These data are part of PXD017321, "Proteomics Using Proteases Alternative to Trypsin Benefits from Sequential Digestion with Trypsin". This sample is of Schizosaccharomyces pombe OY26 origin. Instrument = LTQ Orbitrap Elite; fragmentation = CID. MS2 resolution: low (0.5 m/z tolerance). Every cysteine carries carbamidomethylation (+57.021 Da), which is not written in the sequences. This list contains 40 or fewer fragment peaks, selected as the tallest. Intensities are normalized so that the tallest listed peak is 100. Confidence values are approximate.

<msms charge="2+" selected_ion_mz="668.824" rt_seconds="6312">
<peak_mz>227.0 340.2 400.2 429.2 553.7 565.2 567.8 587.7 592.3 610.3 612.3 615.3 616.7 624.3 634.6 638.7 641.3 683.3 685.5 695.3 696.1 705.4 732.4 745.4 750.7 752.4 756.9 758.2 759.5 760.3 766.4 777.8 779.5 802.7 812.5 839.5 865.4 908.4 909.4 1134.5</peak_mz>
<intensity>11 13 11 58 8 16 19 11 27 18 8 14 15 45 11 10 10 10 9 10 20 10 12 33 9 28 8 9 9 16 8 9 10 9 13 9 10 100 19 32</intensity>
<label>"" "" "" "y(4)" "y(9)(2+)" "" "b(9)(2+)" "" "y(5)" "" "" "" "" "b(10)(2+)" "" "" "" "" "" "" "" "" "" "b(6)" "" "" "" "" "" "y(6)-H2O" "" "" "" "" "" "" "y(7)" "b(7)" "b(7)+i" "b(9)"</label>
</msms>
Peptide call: DDLKSWYPELA
Estimated probability: 99%
Formula: C62H89N13O20
Theoretical neutral mass: 1335.6347 Da
Intensity explained: 52%
Backbone bonds with an ion: 6 of 10
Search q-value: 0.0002
Protein: Probable NADH-ubiquinone oxidoreductase C3A11.07, mitochondrial (SPAC3A11.07, O14121)
Residues: 279-289
Organism: Schizosaccharomyces pombe
Neutral mass: 1335.633 Da
Stretches of unproven order: L3-K4, S5-W6, P8-E9